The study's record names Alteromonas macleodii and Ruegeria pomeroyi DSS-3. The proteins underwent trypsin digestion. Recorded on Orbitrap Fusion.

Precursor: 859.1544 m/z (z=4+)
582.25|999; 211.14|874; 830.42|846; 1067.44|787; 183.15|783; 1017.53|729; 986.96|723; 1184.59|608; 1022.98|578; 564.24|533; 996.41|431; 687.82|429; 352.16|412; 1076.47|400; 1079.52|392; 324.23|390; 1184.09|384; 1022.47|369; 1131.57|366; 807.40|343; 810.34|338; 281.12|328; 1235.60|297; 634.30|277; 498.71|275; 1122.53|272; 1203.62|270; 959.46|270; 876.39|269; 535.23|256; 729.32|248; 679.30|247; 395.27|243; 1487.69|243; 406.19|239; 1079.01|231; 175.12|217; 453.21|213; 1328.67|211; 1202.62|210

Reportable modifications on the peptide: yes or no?
Affirmative: acetylation on the N-terminus and carbamidomethylation on C30.

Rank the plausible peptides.
[Acetyl]-THATEPMEGAPLIAPSSVDHDLYEPVVEAC[Carbamidomethyl]R
Confidence: 99%

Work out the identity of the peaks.
175.12 is y1 | 183.15 is internal PL-CO | 211.14 is internal PL | 281.12 is b2 | 324.23 is internal PLI | 352.16 is b3 | 395.27 is internal APLI | 406.19 is y3 | 453.21 is b4 | 498.71 is b9++ | 535.23 is y4 | 564.24 is b5-H2O | 582.25 is b5 | 634.30 is y5 | 679.30 is b6 | 810.34 is b7 | 830.42 is y7 | 959.46 is y8 | 986.96 is y17++ | 996.41 is b9 | 1022.47 is y18++ | 1022.98 is y18++ 13C | 1067.44 is b10 | 1079.01 is y19++ | 1079.52 is y19++ 13C | 1122.53 is y9 | 1184.09 is y21++ | 1184.59 is y21++ 13C | 1235.60 is y10 | 1487.69 is y12

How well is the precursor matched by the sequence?
Since the calculated m/z is 859.1564, the error works out to -2.4 ppm.

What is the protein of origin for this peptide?
MIP18 family-like domain-containing protein (SPO2619, Q5LQ77, Ruegeria pomeroyi), residues 2 to 32.

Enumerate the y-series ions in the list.
y1, y3, y4, y5, y7, y8, y9, y10, y12, y17, y18, y19 and y21.